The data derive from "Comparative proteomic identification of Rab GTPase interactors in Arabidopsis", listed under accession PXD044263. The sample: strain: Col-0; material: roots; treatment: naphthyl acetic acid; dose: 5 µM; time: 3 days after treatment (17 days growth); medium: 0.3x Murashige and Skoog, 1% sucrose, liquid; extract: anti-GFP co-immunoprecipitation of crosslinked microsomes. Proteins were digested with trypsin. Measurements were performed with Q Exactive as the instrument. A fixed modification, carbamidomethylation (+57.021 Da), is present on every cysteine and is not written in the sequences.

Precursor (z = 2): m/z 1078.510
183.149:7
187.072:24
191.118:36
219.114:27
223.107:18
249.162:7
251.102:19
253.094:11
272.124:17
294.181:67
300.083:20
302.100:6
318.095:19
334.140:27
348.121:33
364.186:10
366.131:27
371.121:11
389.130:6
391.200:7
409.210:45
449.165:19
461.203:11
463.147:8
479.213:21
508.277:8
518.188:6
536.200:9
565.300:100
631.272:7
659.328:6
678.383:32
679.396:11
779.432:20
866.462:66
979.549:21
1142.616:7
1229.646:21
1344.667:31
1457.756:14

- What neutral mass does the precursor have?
  2155.005 Da, from (m/z − 1.00728) × 2.

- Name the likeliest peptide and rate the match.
  FADDSYLDSYISTIGVDFK
Posterior probability: 0.99

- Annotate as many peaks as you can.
  internal-AD (187.072) | a2 (191.118) | b2 (219.114) | internal-SY-CO (223.107) | internal-SY (251.102) | internal-GVD (272.124) | y2 (294.181) | internal-DDS-H2O (300.083) | internal-ADD (302.100) | internal-DDS (318.095) | b3 (334.140) | internal-DSY-H2O (348.121) | internal-SYL (364.186) | internal-DSY (366.131) | internal-ADDS (389.130) | y3-H2O (391.200) | y3 (409.210) | b4 (449.165) | internal-DSYL (479.213) | y4 (508.277) | b5-H2O (518.188) | b5 (536.200) | y5 (565.300) | y6 (678.383) | y7 (779.432) | y8 (866.462) | y9 (979.549) | y10 (1142.616) | y11 (1229.646) | y12 (1344.667) | y13 (1457.756)

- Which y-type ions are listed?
  y2, y3, y4, y5, y6, y7, y8, y9, y10, y11, y12 and y13.